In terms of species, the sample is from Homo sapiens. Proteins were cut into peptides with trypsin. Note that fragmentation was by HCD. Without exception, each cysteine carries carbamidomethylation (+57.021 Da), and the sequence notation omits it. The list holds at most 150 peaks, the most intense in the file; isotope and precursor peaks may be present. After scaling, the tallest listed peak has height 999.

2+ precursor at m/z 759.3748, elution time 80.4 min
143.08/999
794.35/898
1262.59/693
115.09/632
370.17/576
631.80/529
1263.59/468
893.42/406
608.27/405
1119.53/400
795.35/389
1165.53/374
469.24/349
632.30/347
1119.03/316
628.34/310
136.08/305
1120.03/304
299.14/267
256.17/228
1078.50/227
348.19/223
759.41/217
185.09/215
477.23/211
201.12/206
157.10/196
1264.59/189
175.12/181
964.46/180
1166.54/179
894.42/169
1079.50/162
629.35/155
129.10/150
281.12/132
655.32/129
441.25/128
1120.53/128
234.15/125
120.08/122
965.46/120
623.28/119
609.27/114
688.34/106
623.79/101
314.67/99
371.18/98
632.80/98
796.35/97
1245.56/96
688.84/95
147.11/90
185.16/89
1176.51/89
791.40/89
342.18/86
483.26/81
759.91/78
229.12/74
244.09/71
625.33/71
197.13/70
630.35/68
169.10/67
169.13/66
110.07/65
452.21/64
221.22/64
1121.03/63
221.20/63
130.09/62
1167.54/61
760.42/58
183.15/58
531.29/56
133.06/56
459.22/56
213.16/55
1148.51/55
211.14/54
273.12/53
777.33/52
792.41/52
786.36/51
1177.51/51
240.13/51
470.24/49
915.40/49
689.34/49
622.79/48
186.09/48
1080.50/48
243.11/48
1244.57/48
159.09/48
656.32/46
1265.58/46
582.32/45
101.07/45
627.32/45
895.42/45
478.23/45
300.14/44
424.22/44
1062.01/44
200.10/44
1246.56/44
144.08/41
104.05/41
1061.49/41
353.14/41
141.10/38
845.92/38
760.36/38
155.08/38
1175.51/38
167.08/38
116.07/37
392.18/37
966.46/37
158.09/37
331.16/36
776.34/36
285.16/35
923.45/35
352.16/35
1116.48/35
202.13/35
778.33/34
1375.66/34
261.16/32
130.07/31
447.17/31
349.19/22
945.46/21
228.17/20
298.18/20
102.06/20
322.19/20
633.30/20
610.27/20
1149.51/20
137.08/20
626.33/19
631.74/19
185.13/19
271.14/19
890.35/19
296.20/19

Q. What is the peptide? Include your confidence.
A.
* (carb)-VLPSNAVWMENSK | 99%

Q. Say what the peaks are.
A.
imm(E)	102.06
imm(M)	104.05
a1	115.09
y1-18	129.10
y1-17	130.09
b1	143.08
b1 isotope	144.08
y1	147.11
internal-PS-28	157.10
internal-NA-28	158.09
imm(W)	159.09
internal-PS-18	167.08
internal-LP-28	183.15
internal-PS	185.09
internal-NA	186.09
internal-LP	211.14
a2	228.17
y2	234.15
internal-EN	244.09
b2	256.17
internal-SNA	273.12
internal-PSN-18	281.12
internal-NAV	285.16
internal-LPS	298.18
internal-PSN	299.14
internal-PSN isotope	300.14
y3-17	331.16
y3	348.19
y3 isotope	349.19
internal-PSNA	370.17
internal-PSNA isotope	371.18
internal-WME	447.17
y4-18	459.22
internal-PSNAV	469.24
internal-PSNAV isotope	470.24
y4	477.23
y4 isotope	478.23
y5	608.27
y5 isotope	609.27
y5 2nd isotope	610.27
y11-18^2	622.79
y11-17^2	623.28
y11-17^2 isotope	623.79
b6	625.33
b6 isotope	626.33
y11^2	631.80
y11^2 isotope	632.30
y11^2 2nd isotope	632.80
y11^2 3rd isotope	633.30
internal-PSNAVW	655.32
internal-PSNAVW isotope	656.32
y12^2	688.34
y12^2 isotope	688.84
y12^2 2nd isotope	689.34
y6-18	776.34
y6-17	777.33
y6-17 isotope	778.33
y6	794.35
y6 isotope	795.35
y6 2nd isotope	796.35
y7	893.42
y7 isotope	894.42
y7 2nd isotope	895.42
y8	964.46
y8 isotope	965.46
y9	1078.50
y9 isotope	1079.50
y9 2nd isotope	1080.50
y10-17	1148.51
y10-17 isotope	1149.51
y10	1165.53
y10 isotope	1166.54
y10 2nd isotope	1167.54
y11-18	1244.57
y11-17	1245.56
y11-17 isotope	1246.56
y11	1262.59
y11 isotope	1263.59
y11 2nd isotope	1264.59
y12	1375.66

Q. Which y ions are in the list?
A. y1, y2, y3, y4, y5, y6, y7, y8, y9, y10, y11 and y12.

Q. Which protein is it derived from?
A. Acyl-coenzyme A thioesterase 9, mitochondrial (ACOT9, Q9Y305), residues 280 to 292.

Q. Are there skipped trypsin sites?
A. No missed cleavages.